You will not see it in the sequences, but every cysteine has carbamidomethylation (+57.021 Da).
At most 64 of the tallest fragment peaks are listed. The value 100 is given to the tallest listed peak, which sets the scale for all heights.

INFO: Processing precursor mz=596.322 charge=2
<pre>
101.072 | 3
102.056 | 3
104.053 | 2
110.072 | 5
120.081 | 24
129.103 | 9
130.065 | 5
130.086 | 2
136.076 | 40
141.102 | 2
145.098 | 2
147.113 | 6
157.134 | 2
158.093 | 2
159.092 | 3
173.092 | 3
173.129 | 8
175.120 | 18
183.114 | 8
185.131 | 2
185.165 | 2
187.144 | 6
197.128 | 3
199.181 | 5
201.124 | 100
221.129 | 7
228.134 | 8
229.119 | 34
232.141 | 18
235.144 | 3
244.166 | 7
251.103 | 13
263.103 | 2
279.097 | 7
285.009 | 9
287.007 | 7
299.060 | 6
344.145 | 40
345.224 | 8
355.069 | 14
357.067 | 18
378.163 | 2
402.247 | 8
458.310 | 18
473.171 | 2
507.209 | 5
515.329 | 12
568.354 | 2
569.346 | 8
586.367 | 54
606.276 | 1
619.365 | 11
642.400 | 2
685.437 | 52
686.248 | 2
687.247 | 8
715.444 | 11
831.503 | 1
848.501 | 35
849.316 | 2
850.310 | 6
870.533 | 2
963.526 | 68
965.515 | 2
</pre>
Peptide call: DLDYVQLLGR
Confidence in the match: 99%
Mods: none
Chemical formula: C53H86N14O17
Calculated mass: 1190.6295 Da
Share of listed intensity explained: 68%
Cleavages seen: 8 of 9
Protein match: nicotinate phosphoribosyltransferase (Tb10.26.0320, Q389I2)
Protein positions: 393-402
Stretches of unproven order: D1-L2
Peak labels:
175.120 y1
232.141 y2
345.224 y3
458.310 y4
586.367 y5
685.437 y6
848.501 y7
963.526 y8
229.119 b2
344.145 b3
507.209 b4
606.276 b5
158.093 y1-NH3
569.346 y5-NH3
201.124 a2
228.134 int VQ
251.103 int DY-CO
279.097 int DY
101.072 imm(Q)
136.076 imm(Y)

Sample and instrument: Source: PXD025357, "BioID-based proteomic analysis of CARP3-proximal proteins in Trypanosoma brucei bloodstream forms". This sample is of Trypanosoma brucei origin. Recorded for this sample: material: cells; time: bloodstream form. The proteins had been digested by trypsin. Source instrument: Q Exactive. Fragments with a clear isotope pattern were recalculated as singly charged ions.